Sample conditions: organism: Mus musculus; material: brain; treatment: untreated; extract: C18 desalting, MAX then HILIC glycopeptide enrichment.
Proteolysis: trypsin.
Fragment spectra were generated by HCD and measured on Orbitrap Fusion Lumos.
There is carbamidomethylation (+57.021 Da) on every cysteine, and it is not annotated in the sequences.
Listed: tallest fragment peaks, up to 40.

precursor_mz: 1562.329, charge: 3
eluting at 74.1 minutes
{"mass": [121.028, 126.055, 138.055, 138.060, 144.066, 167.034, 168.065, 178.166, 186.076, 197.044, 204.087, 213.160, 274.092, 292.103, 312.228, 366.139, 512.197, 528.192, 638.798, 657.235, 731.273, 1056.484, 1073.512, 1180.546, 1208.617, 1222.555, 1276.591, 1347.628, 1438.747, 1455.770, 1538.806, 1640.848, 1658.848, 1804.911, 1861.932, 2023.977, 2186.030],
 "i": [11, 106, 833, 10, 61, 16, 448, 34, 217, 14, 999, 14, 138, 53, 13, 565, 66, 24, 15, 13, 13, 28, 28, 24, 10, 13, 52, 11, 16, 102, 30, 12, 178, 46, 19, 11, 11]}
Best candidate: VLVAPPSEEANTTK carrying about 3227 Da of N-glycan of unsettled composition, taking the precursor as the M+2 isotope peak (0.90)
Measured neutral mass: 4683.965 Da
Interpreted peaks: 138.055 = oxonium HexNAc fragment, 144.066 = oxonium HexNAc fragment, 168.065 = oxonium HexNAc-2H2O, 186.076 = oxonium HexNAc-H2O, 204.087 = oxonium HexNAc, 213.160 = b2, 274.092 = oxonium NeuAc-H2O, 292.103 = oxonium NeuAc, 312.228 = b3, 366.139 = oxonium HexHexNAc, 512.197 = oxonium HexHexNAcFuc, 528.192 = oxonium Hex2HexNAc, 657.235 = oxonium HexHexNAcNeuAc, 1056.484 = y10-NH3, 1073.512 = y10, 1208.617 = b12, 1455.770 = Y0, 1658.848 = Y1, 1804.911 = Y1+Fuc, 1861.932 = Y2, 2023.977 = Y3, 2186.030 = Y4